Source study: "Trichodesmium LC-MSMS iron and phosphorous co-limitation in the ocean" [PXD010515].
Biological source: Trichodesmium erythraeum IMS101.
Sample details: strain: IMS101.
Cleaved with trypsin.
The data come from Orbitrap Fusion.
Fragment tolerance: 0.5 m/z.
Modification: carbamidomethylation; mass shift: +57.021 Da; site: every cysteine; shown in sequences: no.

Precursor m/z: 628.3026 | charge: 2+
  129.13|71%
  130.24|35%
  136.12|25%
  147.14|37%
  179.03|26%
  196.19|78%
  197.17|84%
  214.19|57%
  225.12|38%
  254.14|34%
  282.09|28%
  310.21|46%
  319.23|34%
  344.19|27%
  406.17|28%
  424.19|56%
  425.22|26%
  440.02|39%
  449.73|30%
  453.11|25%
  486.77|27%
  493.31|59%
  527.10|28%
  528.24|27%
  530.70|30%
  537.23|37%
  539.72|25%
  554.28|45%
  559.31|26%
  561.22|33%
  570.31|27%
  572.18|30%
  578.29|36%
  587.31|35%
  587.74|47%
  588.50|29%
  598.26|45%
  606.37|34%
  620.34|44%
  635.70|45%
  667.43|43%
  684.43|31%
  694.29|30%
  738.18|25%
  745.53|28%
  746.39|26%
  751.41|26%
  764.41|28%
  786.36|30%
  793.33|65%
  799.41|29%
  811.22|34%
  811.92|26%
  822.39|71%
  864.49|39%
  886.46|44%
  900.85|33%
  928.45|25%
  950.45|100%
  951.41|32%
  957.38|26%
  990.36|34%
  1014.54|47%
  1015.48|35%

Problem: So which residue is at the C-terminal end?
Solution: K, lysine.

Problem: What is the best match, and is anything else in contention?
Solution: QLGASDM(ox)INYK
Confidence: firm, 99%

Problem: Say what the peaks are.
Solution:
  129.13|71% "y1-H2O"
  130.24|35% "unassigned"
  136.12|25% "Imm-Y"
  147.14|37% "y1"
  179.03|26% "unassigned"
  196.19|78% "unassigned"
  197.17|84% "unassigned"
  214.19|57% "a2"
  225.12|38% "b2-NH3"
  254.14|34% "unassigned"
  282.09|28% "b3-NH3"
  310.21|46% "y2"
  319.23|34% "unassigned"
  344.19|27% "unassigned"
  406.17|28% "y3-H2O"
  424.19|56% "y3"
  425.22|26% "unassigned"
  440.02|39% "unassigned"
  449.73|30% "unassigned"
  453.11|25% "unassigned"
  486.77|27% "unassigned"
  493.31|59% "unassigned"
  527.10|28% "unassigned"
  528.24|27% "unassigned"
  530.70|30% "unassigned"
  537.23|37% "y4"
  539.72|25% "unassigned"
  554.28|45% "b6-H2O"
  559.31|26% "unassigned"
  561.22|33% "unassigned"
  570.31|27% "unassigned"
  572.18|30% "b6"
  578.29|36% "unassigned"
  587.31|35% "unassigned"
  587.74|47% "unassigned"
  588.50|29% "unassigned"
  598.26|45% "unassigned"
  606.37|34% "unassigned"
  620.34|44% "unassigned"
  635.70|45% "unassigned"
  667.43|43% "unassigned"
  684.43|31% "y5"
  694.29|30% "unassigned"
  738.18|25% "unassigned"
  745.53|28% "unassigned"
  746.39|26% "unassigned"
  751.41|26% "unassigned"
  764.41|28% "unassigned"
  786.36|30% "unassigned"
  793.33|65% "unassigned"
  799.41|29% "y6"
  811.22|34% "unassigned"
  811.92|26% "unassigned"
  822.39|71% "unassigned"
  864.49|39% "unassigned"
  886.46|44% "y7"
  900.85|33% "unassigned"
  928.45|25% "b9-H2O"
  950.45|100% "unassigned"
  951.41|32% "unassigned"
  957.38|26% "y8"
  990.36|34% "unassigned"
  1014.54|47% "y9"
  1015.48|35% "y9 13C"

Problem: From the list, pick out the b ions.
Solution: b6.

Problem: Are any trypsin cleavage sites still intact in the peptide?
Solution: No, none.

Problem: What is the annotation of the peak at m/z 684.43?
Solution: The peak at m/z 684.43 is assigned to y5, which represents the last 5 residues (MINYK), charge 1+.